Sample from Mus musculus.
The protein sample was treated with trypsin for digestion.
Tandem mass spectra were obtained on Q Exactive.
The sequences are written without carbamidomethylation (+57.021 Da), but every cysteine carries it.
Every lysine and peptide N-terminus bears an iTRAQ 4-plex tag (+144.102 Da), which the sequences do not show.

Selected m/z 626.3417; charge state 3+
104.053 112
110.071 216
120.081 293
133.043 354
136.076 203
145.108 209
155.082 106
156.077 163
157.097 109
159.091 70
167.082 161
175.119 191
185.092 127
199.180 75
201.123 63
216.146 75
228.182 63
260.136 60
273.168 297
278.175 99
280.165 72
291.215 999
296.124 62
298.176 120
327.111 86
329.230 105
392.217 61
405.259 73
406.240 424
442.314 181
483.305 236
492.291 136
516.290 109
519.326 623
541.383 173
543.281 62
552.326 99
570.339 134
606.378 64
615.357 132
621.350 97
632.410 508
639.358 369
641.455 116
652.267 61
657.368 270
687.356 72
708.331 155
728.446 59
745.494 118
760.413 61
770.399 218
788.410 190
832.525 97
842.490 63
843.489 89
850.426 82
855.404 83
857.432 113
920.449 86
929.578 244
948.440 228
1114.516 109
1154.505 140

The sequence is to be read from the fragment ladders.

Precursor m/z = 626.3417, charge = 3+, neutral mass = 1876.003 Da.

y ladder, starting at 19.018 for water plus a proton, read from the C-terminus:
y1 291.215: +272.197 = K(+144.10)
y2 406.240: +115.025 = D
y3 519.326: +113.086 = L/I
y4 632.410: +113.084 = L/I
y5 745.494: +113.084 = L/I
y6 832.525: +87.031 = S
y7 929.578: +97.053 = P
The whole peptide (MH+) lies 947.43 above the last y ion, matching residues not identified by this step

b series, read from the N-terminus, beginning at a proton (1.007):
b1 273.168: +272.161 = Q with the terminal +144.10
b3 483.305: +210.137 = a gap (could be L/I + P, in either order)
b4 570.339: +87.034 = S
b5 657.368: +87.029 = S
b6 788.410: +131.042 = M
b7 948.440: +160.030 = C(+57.02)

That gives Q<210.137>SSMCPSLLLDK; these steps do not settle the rest. Leu and Ile weigh the same, so both are written L.

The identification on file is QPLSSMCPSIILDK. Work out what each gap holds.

210.137: PL, 210.137 by calculation
The peptide's calculated mass is 1876.004 Da.

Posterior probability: 0.99
Fragment annotation: y1 +K = 291.215; y2 +D = 406.240; y3 +L = 519.326; y4 +I = 632.410; y5 +I = 745.494; y6 +S = 832.525; y7 +P = 929.578; b1 +Q = 273.168; b3 +PL = 483.305; b4 +S = 570.339; b5 +S = 657.368; b6 +M = 788.410; b7 +C = 948.440; b4-H2O = 552.326; b5-H2O = 639.358; b6-H2O = 770.399; b9-H2O = 1114.516; a6 = 760.413; a7 = 920.449; internal PS-CO = 157.097; internal PS-H2O = 167.082; internal PS = 185.092; internal LS = 201.123; internal PLS-H2O = 280.165; internal PLS = 298.176; imm(M) = 104.053; imm(C(cam)) = 133.043; intact tag = 145.108